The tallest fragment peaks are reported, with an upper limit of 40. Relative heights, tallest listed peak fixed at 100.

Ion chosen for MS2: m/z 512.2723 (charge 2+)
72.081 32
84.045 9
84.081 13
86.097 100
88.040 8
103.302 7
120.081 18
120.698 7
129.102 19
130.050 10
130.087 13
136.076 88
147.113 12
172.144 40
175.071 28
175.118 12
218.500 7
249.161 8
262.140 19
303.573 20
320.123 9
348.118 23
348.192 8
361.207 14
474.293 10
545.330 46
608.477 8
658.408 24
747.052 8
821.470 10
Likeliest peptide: DSYLALVDK
Chance of being right: 99%
Modifications: none
Calculated mass: 1022.5284 Da
Error: +1.6 ppm
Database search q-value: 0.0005
Protein match: Alsin (ALS2, F1MDF3)
Organism: Bos taurus
Measured neutral mass: 1022.530 Da
Stretches of unproven order: D1-S2
Annotated peaks: 72.081 = imm V; 84.081 = imm K-NH3; 86.097 = imm L/I; 88.040 = a1; 129.102 = y1-H2O; 130.087 = y1-NH3; 136.076 = imm Y; 147.113 = y1; 175.071 = a2; 262.140 = y2; 348.118 = b3-H2O; 348.192 = internal YLA; 361.207 = y3; 474.293 = y4; 545.330 = y5; 658.408 = y6; 821.470 = y7

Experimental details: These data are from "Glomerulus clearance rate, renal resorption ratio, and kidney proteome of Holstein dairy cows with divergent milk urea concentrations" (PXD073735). organism=Bos taurus. Sample details: strain: German Holstein; material: kidney cortex and medulla; medium: total mixed ration, 15% crude protein. Protease used: trypsin. Measured on Q Exactive HF.